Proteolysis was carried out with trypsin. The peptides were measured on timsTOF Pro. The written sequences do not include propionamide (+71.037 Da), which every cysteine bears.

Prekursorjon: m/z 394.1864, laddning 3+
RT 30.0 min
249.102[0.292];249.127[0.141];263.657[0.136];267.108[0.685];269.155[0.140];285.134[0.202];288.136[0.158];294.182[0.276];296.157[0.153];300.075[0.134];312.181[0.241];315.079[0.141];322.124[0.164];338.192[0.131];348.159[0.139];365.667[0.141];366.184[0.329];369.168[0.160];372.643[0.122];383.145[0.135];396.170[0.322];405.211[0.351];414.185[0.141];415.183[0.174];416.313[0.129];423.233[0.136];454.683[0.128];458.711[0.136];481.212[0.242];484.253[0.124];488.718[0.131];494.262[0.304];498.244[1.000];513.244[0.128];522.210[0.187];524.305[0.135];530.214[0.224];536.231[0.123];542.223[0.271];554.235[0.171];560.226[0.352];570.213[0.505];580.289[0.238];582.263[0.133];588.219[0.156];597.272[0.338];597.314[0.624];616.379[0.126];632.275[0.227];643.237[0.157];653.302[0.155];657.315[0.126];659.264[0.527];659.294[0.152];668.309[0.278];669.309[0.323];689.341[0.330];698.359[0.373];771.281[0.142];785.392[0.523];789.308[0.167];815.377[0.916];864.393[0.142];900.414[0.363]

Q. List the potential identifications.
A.
1. VEHFCAEFK - 0.95

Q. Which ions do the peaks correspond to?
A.
m/z 294.182: y2
m/z 494.262: y4
m/z 668.309: y5
m/z 815.377: y6
m/z 513.244: b4
m/z 405.211: y3-H2O